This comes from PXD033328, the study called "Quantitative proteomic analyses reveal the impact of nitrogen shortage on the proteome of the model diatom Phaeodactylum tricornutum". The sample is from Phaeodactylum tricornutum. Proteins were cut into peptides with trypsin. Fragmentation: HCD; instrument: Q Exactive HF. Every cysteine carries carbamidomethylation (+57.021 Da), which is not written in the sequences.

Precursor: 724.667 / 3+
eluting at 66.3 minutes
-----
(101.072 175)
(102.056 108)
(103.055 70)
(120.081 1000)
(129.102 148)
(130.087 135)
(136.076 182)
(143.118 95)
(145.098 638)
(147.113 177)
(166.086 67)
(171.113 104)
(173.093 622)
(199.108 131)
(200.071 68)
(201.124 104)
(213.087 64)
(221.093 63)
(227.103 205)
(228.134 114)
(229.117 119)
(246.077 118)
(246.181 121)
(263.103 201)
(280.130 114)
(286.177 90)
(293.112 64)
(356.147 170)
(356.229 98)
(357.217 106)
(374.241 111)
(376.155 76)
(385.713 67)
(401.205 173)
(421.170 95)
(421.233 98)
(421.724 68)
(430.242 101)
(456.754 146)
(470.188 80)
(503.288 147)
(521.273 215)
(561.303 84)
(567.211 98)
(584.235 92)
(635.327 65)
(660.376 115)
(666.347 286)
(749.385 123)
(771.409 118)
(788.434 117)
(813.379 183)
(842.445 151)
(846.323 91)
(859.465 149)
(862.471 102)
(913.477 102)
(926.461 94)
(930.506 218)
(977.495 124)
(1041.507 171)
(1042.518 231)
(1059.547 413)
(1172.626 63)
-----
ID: TALDPEENNFDLM(ox)YEQVK (very strong)
PTMs: oxidation on M13
Chemical formula: C94H142N22O35S
Monoisotopic mass: 2170.9729 Da
Bonds covered: 11 of 17
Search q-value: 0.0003
Observed mass: 2170.979 Da
Labelled peaks:
m/z 101.07: Imm-Q
m/z 102.06: Imm-E
m/z 120.08: Imm-F
m/z 129.10: y1-H2O
m/z 130.09: y1-NH3
m/z 136.08: Imm-Y
m/z 145.10: a2
m/z 147.11: y1
m/z 173.09: b2
m/z 199.11: PE-CO internal
m/z 201.12: LD-CO internal
m/z 213.09: DP internal
m/z 227.10: PE internal
m/z 228.13: QV internal
m/z 229.12: LD internal
m/z 246.18: y2
m/z 263.10: FD internal
m/z 286.18: b3
m/z 293.11: YE internal
m/z 356.15: PEE internal
m/z 356.23: y3-H2O
m/z 357.22: y3-NH3
m/z 374.24: y3
m/z 376.16: DLM(ox) internal
m/z 401.21: b4
m/z 421.17: YEQ internal
m/z 470.19: PEEN internal
m/z 503.29: y4
m/z 584.24: PEENN internal
m/z 666.35: y5
m/z 749.39: y6-CH4SO
m/z 813.38: y6
m/z 862.47: y7-CH4SO
m/z 926.46: y7
m/z 977.50: y8-CH4SO
m/z 1041.51: y8